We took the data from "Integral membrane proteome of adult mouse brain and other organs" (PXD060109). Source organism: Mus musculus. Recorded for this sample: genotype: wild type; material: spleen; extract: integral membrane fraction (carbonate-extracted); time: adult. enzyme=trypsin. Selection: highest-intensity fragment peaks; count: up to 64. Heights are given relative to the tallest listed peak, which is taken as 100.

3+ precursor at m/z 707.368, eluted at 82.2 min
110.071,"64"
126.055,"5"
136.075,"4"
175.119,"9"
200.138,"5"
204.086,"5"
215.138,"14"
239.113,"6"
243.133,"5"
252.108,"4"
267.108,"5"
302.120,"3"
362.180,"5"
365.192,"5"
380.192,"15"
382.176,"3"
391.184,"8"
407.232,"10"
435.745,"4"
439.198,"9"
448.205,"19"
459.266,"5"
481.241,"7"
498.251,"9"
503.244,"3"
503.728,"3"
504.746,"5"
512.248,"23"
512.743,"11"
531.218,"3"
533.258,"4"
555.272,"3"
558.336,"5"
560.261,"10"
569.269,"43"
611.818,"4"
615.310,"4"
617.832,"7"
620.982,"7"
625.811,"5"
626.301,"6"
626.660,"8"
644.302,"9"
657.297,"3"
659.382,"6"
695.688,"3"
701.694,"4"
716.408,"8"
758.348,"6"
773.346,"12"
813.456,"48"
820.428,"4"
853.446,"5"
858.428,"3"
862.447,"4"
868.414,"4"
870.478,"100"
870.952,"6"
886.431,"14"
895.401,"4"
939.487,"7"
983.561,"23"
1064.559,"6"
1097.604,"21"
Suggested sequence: LEHTYELHNIGPGTVNGLR
Conf.: firm
Mods: none
Monoisotopic mass: 2119.0811 Da
Share of listed intensity explained: 80%
Residues whose order the peaks leave open: L1-E2, N16-L18
Matched peaks:
175.119,y1
459.266,y4
558.336,y5
659.382,y6
716.408,y7
813.456,y8
407.232,y8 2+
870.478,y9
435.745,y9 2+
983.561,y10
1097.604,y11
617.832,y12 2+
820.428,y15 2+
870.952,y16 2+
939.487,y17 2+
626.660,y17 3+
243.133,b2
380.192,b3
481.241,b4
644.302,b5
773.346,b6
886.431,b7
512.248,b8 2+
569.269,b9 2+
625.811,b10 2+
853.446,y9-NH3
862.447,y16-NH3 2+
362.180,b3-H2O
868.414,b7-H2O
503.244,b8-H2O 2+
560.261,b9-H2O 2+
215.138,a2
701.694,precursor-NH3 3+
239.113,internal-HT
252.108,internal-HN
267.108,internal-EH
365.192,internal-LHN
531.218,internal-EHTY
110.071,H immonium
136.075,Y immonium